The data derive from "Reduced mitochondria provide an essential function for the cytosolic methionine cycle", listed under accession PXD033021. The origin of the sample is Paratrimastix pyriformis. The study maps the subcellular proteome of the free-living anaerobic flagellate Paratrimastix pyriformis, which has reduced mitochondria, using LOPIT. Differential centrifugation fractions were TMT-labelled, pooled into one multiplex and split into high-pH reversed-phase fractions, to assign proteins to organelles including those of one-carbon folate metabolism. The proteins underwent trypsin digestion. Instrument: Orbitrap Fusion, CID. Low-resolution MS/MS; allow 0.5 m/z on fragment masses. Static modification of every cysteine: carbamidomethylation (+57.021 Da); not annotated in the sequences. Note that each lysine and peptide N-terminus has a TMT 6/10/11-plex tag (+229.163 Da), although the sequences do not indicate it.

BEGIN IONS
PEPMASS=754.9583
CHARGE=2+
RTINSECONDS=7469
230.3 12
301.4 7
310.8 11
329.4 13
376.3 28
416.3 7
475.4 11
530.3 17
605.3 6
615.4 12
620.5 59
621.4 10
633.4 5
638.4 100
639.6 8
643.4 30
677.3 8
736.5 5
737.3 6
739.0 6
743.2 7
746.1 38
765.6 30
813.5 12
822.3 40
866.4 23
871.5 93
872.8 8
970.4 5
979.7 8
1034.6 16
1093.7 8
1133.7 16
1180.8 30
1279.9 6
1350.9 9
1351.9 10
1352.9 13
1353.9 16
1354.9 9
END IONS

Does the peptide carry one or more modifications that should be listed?
No reportable modification.

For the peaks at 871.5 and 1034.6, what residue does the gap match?
Observed 163.1, residue mass 163.1, matched to tyrosine (Y).

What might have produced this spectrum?
VSNILDYVK
ID confidence: very high
Not ruled out: none

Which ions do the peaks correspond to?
[(638.4, "y3"), (871.5, "b6"), (620.5, "y3-H2O"), (746.1, "precursor-H2O 2+"), (643.4, "b4"), (1180.8, "y8"), (376.3, "y1"), (866.4, "y5"), (530.3, "b3"), (1133.7, "b8"), (1034.6, "b7"), (329.4, "b1"), (615.4, "a4"), (475.4, "y2"), (979.7, "y6"), (1093.7, "y7"), (301.4, "a1"), (416.3, "b2"), (736.5, "y4-NH3")]

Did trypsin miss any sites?
None were missed.

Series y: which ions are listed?
y1, y2, y3, y5, y6, y7 and y8.